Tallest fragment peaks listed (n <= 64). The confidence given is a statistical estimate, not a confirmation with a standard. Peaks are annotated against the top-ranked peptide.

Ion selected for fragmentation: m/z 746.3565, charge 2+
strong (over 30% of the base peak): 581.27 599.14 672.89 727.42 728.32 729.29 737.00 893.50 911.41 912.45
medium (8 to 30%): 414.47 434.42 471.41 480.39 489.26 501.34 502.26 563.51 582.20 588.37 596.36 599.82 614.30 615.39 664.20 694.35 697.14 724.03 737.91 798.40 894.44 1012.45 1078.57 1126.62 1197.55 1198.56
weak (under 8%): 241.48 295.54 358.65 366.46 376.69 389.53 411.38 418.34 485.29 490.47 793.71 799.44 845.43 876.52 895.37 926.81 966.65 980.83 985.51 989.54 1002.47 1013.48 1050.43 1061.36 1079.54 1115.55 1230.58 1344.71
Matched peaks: 480.39 = y4 | 581.27 = y5 | 694.35 = y6 | 893.50 = y8 | 1078.57 = y10 | 471.41 = b5 | 599.14 = b6 | 727.42 = b7 | 798.40 = b8 | 911.41 = b9 | 1012.45 = b10 | 1126.62 = b11 | 1197.55 = b12 | 1344.71 = b13 | 876.52 = y8-NH3 | 1061.36 = y10-NH3 | 737.00 = p-H2O^2 | 799.44 = b8+i | 912.45 = b9+i | 1013.48 = b10+i | 1079.54 = y10+i | 1198.56 = b12+i
Peptide: TSPQGQQAITNAFE [0.99]
Mass error: -1.1 ppm
Share of listed intensity explained: 54%
Observed mass: 1490.698 Da
Termini: one end was not made by the enzyme

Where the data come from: The sample was sourced from Synechocystis sp. PCC 6803. The protease used was trypsin. These spectra were measured on LTQ Orbitrap Velos. Fragment m/z values are accurate only to about 0.5.